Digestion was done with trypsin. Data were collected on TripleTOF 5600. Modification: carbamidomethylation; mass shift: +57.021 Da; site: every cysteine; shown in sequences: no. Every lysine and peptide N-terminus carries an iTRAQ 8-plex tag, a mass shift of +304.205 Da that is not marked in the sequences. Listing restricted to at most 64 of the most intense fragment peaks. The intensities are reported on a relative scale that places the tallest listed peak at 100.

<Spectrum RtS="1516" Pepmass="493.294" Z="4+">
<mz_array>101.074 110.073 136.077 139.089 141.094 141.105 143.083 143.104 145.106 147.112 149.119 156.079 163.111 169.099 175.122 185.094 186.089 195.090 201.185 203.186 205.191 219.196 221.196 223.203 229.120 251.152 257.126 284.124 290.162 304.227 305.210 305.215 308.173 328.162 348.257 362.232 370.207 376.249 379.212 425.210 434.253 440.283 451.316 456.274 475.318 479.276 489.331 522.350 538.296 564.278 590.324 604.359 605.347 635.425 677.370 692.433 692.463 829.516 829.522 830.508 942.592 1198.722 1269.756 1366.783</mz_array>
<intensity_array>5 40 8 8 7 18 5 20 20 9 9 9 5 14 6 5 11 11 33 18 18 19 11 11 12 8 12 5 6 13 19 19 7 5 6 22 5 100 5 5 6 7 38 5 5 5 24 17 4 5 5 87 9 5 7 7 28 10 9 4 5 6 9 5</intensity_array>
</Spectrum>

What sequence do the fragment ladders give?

Converting the precursor at m/z 493.294 (4+) to neutral mass gives 1969.147 Da.

y ladder as read from the C-terminus, with water plus a proton (19.018) as the base:
y1 451.316: +432.298 = K(+304.21)
y2 522.350: +71.034 = A
y4 692.463: +170.113 = a gap that may be A + V, or G + L/I (this step gives no order)
y5 829.522: +137.059 = H
y6 942.592: +113.070 = L/I
y ion 1198.722: +256.130 = perhaps Q + Q
y ion 1269.756: +71.034 = A
MH+ minus the last y ion: 700.40 = a gap (residues unknown)

b ladder from the N-terminus, baseline proton = 1.007:
b1 376.249: +375.242 = A with the terminal +304.21
b2 489.331: +113.082 = L/I
b3 604.359: +115.028 = D

From b 604.359, y 1269.756 and the neutral mass: 97.05 = P

So far the sequence reads ALDPA<gap 256.130>LH<gap 170.113>AK, with masses in place of the unread parts. Mass does not tell L from I, so L stands for either.

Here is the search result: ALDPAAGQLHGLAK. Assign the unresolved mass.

Gap 256.130 -> AGQ (256.117)
Gap 170.113 -> GL (170.106)
Total: 1969.157 Da calculated, 1969.147 Da from the precursor.

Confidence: 99%
Marked peaks:
- y(1), 451.316
- y(2), 522.350
- y(4), 692.463
- y(5), 829.522
- y(6), 942.592
- y(9), 1198.722
- y(10), 1269.756
- y(11) 3+, 456.274
- b(1), 376.249
- b(2), 489.331
- b(3), 604.359
- a(1), 348.257
- int PA, 169.099
- int GQ, 186.089
- int LH, 251.152
- int AGQ, 257.126
- int DPA, 284.124
- int LHG, 308.173
- int AAGQ, 328.162
- int AGQL, 370.207
- int PAAGQ, 425.210
- int PAAGQL, 538.296
- imm. H, 110.073
- tag ion, 305.210